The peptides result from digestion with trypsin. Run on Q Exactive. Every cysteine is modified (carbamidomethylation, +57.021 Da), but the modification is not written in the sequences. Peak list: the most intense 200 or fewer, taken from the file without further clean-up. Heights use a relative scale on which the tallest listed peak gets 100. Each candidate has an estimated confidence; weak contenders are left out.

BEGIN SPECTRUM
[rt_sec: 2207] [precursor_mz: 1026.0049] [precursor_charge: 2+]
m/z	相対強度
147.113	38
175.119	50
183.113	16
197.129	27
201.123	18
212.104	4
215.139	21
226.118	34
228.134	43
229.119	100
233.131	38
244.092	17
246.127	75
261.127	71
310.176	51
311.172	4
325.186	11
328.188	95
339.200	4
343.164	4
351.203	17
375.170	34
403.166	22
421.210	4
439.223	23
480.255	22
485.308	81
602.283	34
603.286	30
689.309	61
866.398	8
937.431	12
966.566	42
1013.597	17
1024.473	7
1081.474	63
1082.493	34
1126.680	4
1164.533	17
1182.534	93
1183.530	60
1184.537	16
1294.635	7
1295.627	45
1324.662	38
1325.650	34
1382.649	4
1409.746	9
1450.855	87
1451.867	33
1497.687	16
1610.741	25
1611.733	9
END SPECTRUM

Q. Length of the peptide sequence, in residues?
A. Residues: 18.

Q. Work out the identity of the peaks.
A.
ion	m/z
y1 +K	147.113
y2 +Y	310.176
y3 +E	439.223
y4 +Y	602.283
y5 +S	689.309
y7 +TF	937.431
y10 +TGS	1182.534
y11 +L	1295.627
y12 +S	1382.649
y14 +NN	1610.741
b2 +ID	229.119
b3 +V	328.188
y3-H2O	421.210
y10-H2O	1164.533
a2	201.123
internal LT-H2O	197.129
internal LT	215.139
internal LN	228.134
y10 iso1	1183.530
y10 iso2	1184.537
y14 iso1	1611.733

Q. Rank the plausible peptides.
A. IDVLNNSLTGSTFSYEYK (confidence 0.99)

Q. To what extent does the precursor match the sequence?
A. We calculate m/z 1026.0020, so the error is +2.8 ppm.

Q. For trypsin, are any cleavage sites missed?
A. The peptide contains none.

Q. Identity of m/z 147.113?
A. Identity of m/z 147.113: y1 - the last residue (K), charge 1+.